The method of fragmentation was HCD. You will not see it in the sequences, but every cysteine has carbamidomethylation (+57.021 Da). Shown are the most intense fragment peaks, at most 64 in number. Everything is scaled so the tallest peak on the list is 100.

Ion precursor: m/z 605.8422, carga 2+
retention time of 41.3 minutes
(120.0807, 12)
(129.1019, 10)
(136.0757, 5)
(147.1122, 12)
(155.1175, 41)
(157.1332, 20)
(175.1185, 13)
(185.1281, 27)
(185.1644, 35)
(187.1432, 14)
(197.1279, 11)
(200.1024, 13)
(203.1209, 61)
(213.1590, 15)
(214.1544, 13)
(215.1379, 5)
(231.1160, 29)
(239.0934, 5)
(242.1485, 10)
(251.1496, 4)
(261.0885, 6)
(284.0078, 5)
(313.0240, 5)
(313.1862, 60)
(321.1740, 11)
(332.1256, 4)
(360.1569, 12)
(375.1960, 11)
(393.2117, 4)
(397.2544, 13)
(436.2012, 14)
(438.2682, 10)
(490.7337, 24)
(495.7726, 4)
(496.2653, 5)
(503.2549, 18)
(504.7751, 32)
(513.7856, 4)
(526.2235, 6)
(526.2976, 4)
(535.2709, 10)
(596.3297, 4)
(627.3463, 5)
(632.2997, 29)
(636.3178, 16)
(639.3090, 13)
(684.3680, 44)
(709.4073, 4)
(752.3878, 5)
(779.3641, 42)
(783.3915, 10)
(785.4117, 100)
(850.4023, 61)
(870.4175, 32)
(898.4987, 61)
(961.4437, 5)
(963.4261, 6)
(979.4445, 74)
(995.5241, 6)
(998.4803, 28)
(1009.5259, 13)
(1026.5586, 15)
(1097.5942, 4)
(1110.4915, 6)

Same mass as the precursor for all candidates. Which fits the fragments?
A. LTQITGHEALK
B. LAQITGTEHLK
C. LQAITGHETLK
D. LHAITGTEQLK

LAQITGTEHLK (B).

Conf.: 0.99
Fragment assignments:
- 129.1019: y1-H2O
- 147.1122: y1
- 157.1332: a2
- 185.1281: b2
- 313.1862: b3
- 393.2117: y7^2+
- 397.2544: y3
- 504.7751: y9-H2O^2+
- 513.7856: y9^2+
- 526.2976: y4
- 627.3463: y5
- 684.3680: y6
- 785.4117: y7
- 898.4987: y8
- 1009.5259: y9-NH3
- 1026.5586: y9
- 1097.5942: y10